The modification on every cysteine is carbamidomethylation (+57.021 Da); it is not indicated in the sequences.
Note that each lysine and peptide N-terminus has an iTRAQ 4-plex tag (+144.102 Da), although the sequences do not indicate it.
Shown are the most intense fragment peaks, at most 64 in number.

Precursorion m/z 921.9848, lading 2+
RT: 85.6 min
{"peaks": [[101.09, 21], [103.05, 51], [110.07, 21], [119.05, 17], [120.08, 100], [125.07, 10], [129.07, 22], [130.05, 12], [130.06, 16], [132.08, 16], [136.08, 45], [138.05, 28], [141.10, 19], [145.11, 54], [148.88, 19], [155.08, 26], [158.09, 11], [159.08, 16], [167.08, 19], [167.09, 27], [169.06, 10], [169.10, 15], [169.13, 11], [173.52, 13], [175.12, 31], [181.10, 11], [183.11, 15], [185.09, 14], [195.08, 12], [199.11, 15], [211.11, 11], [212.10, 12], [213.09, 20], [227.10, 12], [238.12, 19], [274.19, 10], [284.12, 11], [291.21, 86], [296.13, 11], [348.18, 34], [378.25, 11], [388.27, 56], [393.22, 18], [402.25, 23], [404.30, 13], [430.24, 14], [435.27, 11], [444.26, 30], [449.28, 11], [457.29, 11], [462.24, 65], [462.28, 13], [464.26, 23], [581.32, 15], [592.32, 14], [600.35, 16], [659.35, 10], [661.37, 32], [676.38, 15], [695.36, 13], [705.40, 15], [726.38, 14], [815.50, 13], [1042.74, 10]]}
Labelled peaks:
120.08	immonium F
145.11	cleaved tag
175.12	y1
464.26	y4
393.22	b2
705.40	y6
592.32	y5
462.28	a3
158.09	y1-NH3
Top hit: FTPGTFTNQIQAAFR (90%)
Chemical formula: C82[13C]3H127N22[15N]O23 | Error: +0.2 ppm | Matched intensity: 20% | Bonds covered: 5 of 14 | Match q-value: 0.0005 | Organism: Homo sapiens | Observed mass: 1841.955 Da | Order taken from the database: F1-T2, P3-Q9, A12-F14

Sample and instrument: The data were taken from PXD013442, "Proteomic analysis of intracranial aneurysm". Organism of origin: Homo sapiens. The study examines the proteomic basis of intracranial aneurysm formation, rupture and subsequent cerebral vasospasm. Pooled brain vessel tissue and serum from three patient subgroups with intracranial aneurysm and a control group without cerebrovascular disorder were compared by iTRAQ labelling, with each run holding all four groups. The sample: material: brain vessel tissue; groups in itraq mix: control and three intracranial aneurysm subgroups (pooled). Digested with trypsin. Spectra were recorded on LTQ Orbitrap using HCD fragmentation.